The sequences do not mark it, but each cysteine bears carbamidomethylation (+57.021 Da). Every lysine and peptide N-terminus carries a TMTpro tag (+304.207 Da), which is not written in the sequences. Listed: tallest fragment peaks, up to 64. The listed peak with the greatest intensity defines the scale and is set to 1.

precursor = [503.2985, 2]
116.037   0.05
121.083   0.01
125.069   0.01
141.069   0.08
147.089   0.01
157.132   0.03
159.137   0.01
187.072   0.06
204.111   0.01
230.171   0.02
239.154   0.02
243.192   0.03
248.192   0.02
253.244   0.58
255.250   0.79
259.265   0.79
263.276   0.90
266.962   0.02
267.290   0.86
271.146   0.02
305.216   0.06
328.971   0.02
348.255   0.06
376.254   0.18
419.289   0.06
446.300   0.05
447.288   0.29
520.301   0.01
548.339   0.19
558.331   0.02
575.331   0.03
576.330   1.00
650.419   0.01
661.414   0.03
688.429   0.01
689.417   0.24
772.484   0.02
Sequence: AAELIAN [75%]; another sequence or form [25%]
Peak identities: 187.072 (y2-NH3+) | 305.216 (intact tag) | 348.255 (a1+) | 376.254 (b1+) | 419.289 (a2+) | 447.288 (b2+) | 548.339 (a3+) | 558.331 (b3-H2O+) | 576.330 (b3+) | 689.417 (b4+)

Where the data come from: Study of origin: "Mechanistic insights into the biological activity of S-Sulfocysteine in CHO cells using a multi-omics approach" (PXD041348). The specimen is from Cricetulus griseus. Conditions of this sample: run type: fraction series; strain: CHO-K1 GS; material: cells; extract: tryptic peptides, high pH reversed-phase fraction; fraction: fraction 2. Digest: trypsin. The instrument in this experiment was timsTOF Pro.